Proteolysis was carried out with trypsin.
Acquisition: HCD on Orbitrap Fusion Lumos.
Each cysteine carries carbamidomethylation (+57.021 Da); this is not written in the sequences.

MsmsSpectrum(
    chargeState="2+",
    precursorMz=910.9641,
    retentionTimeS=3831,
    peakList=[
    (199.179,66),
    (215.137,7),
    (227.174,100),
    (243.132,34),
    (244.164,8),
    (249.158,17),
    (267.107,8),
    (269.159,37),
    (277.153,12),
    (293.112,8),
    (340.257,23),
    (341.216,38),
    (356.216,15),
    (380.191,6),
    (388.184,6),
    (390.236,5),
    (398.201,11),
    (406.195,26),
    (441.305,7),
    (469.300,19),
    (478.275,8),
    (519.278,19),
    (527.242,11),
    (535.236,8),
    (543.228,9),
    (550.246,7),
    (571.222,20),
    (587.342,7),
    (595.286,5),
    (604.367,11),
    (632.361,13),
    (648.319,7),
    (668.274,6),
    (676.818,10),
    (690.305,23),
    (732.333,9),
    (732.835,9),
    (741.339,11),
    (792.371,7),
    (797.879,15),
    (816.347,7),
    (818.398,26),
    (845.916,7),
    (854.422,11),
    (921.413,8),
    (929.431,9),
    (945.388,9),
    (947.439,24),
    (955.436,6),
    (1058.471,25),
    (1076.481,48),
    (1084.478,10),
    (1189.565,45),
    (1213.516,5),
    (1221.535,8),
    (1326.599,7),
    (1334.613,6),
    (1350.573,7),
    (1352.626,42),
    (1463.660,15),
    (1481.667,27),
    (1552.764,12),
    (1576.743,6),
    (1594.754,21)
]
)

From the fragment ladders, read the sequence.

The precursor m/z of 910.9641 at charge 2+ translates to a neutral mass of 1819.914 Da.

y ladder, starting at 19.018 for water plus a proton, read from the C-terminus:
y2 269.159: +250.141 = a gap consistent with H + L/I
y3 398.201: +129.042 = E
y4 527.242: +129.041 = E
y5 690.305: +163.063 = Y
y6 818.398: +128.093 = K
y7 947.439: +129.041 = E
y8 1076.481: +129.042 = E
y9 1189.565: +113.084 = L/I
y10 1352.626: +163.061 = Y
y11 1481.667: +129.041 = E
y12 1594.754: +113.087 = L/I
From the last y ion to the intact peptide (MH+): 226.17 = perhaps L/I + L/I

The b-ion series, read from the N-terminus, with a start of 1.007 (one proton):
b2 227.174: +226.167 = perhaps L/I + L/I
b3 340.257: +113.083 = L/I
b4 469.300: +129.043 = E
b5 632.361: +163.061 = Y
b ion 1552.764: +920.403 = residues left unassigned
The last b ion falls 250.15 short of MH+ minus water, which corresponds to a gap consistent with H + L/I

The steps fix (226.167 Da)LEYLEEKYEE(250.141 Da), where a mass stands for residues that they leave open. I and L are not distinguished.

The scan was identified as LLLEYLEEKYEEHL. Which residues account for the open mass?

Gap 226.167 -> LL (226.168)
Gap 250.141 -> HL (250.143)
Total: 1819.924 Da calculated, 1819.914 Da from the precursor.

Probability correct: 99%
Assigned peaks:
m/z 269.159: y_2
m/z 398.201: y_3
m/z 527.242: y_4
m/z 690.305: y_5
m/z 818.398: y_6
m/z 947.439: y_7
m/z 1076.481: y_8
m/z 1189.565: y_9
m/z 595.286: y_9++
m/z 1352.626: y_10
m/z 676.818: y_10++
m/z 1481.667: y_11
m/z 741.339: y_11++
m/z 1594.754: y_12
m/z 797.879: y_12++
m/z 854.422: y_13++
m/z 227.174: b_2
m/z 340.257: b_3
m/z 469.300: b_4
m/z 632.361: b_5
m/z 1552.764: b_12
m/z 380.191: y_3-H2O
m/z 929.431: y_7-H2O
m/z 1058.471: y_8-H2O
m/z 1334.613: y_10-H2O
m/z 1463.660: y_11-H2O
m/z 732.333: y_11-H2O++
m/z 1576.743: y_12-H2O
m/z 199.179: a_2
m/z 441.305: a_4
m/z 604.367: a_5
m/z 215.137: int(LE-CO)
m/z 243.132: int(LE)
m/z 249.158: int(YL-CO)
m/z 267.107: int(EH)
m/z 277.153: int(YL)
m/z 293.112: int(EY)
m/z 356.216: int(LLE)
m/z 388.184: int(LEY-H2O)
m/z 406.195: int(LEY)
m/z 519.278: int(LLEY)
m/z 535.236: int(EYLE)
m/z 550.246: int(EEKY)
m/z 732.835: y_11-H2O++ isotope